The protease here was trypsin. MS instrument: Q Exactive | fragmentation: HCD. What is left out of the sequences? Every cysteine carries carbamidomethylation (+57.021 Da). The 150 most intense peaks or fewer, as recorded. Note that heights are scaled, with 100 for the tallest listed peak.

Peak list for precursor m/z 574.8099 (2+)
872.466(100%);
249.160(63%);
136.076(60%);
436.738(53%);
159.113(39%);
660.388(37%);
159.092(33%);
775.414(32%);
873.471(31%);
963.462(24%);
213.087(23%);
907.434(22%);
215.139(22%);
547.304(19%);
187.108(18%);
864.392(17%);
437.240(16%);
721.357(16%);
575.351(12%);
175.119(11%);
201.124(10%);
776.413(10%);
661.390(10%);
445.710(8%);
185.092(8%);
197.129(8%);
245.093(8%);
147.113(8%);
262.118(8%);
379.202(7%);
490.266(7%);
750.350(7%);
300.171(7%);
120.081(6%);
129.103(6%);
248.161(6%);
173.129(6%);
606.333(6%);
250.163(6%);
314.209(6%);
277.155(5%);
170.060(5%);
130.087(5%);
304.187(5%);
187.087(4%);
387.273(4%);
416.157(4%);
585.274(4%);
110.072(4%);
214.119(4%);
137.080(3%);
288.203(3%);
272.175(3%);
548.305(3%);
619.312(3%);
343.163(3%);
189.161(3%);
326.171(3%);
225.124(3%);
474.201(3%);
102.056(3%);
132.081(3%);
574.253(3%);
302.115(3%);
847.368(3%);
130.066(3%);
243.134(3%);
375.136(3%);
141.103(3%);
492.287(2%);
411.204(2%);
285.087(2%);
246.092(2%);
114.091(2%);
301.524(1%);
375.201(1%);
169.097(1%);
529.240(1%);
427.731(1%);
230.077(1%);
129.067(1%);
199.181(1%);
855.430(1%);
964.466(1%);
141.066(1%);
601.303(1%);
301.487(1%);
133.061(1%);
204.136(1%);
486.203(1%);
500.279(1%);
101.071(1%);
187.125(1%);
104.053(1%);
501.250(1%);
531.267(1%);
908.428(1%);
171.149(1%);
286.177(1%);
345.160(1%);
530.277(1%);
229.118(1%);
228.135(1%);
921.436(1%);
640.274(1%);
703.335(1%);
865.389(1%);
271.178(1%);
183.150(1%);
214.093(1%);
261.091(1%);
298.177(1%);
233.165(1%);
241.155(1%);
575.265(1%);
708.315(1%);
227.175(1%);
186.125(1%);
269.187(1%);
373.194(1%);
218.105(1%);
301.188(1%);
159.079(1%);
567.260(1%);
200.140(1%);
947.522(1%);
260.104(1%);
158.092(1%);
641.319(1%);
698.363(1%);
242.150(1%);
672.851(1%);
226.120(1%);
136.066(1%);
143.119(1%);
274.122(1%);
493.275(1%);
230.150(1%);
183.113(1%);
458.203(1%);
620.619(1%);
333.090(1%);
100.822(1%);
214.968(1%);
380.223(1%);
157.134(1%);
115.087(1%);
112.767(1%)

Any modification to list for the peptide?
Negative.

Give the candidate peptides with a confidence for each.
YIPDICVIR (confidence 99%)

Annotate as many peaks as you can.
136.076 is imm. Y | 137.080 is imm. Y iso1 | 158.092 is y1-NH3 | 175.119 is y1 | 185.092 is internal PD-CO | 201.124 is internal DI-CO | 213.087 is internal PD | 214.093 is internal PD iso1 | 229.118 is internal DI | 249.160 is a2 | 250.163 is a2 iso1 | 271.178 is y2-NH3 | 274.122 is internal IC | 277.155 is b2 | 288.203 is y2 | 326.171 is internal IPD | 373.194 is internal ICV | 379.202 is y6-H2O++ | 387.273 is y3 | 427.731 is y7-H2O++ | 436.738 is y7++ | 437.240 is y7++ iso1 | 486.203 is internal PDIC | 493.275 is y8++ | 530.277 is y4-NH3 | 547.304 is y4 | 548.305 is y4 iso1 | 585.274 is internal PDICV | 660.388 is y5 | 661.390 is y5 iso1 | 775.414 is y6 | 776.413 is y6 iso1 | 872.466 is y7 | 873.471 is y7 iso1

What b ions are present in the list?
b2.